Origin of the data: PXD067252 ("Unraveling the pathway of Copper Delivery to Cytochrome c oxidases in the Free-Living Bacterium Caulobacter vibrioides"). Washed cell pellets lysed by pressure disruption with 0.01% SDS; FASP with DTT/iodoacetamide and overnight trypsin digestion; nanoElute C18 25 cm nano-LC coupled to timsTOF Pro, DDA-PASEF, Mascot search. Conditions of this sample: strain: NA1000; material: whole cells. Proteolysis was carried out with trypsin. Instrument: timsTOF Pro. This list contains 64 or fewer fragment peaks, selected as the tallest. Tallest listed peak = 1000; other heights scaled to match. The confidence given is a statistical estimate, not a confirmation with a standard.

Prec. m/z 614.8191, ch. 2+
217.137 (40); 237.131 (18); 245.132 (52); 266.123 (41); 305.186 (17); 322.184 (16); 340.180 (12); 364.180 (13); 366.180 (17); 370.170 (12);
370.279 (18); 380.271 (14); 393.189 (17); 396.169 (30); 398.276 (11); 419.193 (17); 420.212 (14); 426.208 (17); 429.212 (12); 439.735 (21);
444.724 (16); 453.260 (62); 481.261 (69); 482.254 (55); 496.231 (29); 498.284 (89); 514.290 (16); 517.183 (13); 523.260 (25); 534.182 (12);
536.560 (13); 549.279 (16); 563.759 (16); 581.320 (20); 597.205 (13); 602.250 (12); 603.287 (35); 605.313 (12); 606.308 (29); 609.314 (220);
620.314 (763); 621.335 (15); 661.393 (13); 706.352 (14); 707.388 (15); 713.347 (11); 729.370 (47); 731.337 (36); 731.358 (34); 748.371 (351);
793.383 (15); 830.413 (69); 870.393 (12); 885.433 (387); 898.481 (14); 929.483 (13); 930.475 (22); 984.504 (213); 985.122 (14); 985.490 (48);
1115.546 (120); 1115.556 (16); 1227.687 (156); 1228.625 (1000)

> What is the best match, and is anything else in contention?
IMVHQPSGGFR
Probability correct: 0.99

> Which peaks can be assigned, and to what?
a2	217.137
b2	245.132
int(HQ)	266.123
y2	322.184
y7-NH3(2+)	366.180
int(QPSG)	370.170
a4	453.260
b4	481.261
int(MVHQ)	496.231
y5	523.260
y10-H2O(2+)	549.279
a5	581.320
y6-NH3	603.287
p-NH3(2+)	606.308
b5	609.314
y6	620.314
y7-NH3	731.337
y7	748.371
y8	885.433
y9	984.504
y10	1115.546
p	1228.625